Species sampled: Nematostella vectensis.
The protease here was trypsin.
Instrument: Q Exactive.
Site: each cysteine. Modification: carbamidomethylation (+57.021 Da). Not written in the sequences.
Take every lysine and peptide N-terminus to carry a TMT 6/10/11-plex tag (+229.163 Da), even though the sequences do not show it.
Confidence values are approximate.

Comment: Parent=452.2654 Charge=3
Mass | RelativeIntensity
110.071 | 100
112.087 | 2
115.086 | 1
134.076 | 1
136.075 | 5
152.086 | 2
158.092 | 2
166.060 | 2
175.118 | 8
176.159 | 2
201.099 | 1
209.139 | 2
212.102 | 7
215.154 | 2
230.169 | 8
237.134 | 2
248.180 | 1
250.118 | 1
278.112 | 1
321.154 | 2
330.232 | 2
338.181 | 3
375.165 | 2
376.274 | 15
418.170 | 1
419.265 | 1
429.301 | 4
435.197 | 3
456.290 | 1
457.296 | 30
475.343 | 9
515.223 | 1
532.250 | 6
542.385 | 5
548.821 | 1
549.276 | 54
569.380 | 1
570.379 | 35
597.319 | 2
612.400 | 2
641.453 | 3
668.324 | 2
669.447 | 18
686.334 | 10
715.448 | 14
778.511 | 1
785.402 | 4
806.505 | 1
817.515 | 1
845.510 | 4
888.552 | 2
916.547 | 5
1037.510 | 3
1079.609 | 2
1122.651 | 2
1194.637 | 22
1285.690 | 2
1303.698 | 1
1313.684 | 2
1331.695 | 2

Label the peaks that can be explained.
110.071 immonium H; 112.087 immonium R-NH3; 136.075 immonium Y; 158.092 y1-NH3; 175.118 y1; 209.139 internal VH-CO; 212.102 internal PN; 230.169 intact tag; 237.134 internal VH; 250.118 internal NY-CO; 278.112 internal NY; 321.154 y2-NH3; 330.232 a1; 338.181 y2; 375.165 internal PNY; 429.301 a2; 435.197 y3-NH3; 457.296 b2; 532.250 y4-NH3; 542.385 a3; 549.276 y4; 570.379 b3; 641.453 a4; 669.447 b4; 686.334 y5; 778.511 a5; 785.402 y6; 806.505 b5

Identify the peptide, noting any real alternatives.
QVIVHPNYR
Posterior probability: 99%

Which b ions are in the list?
b2, b3, b4 and b5.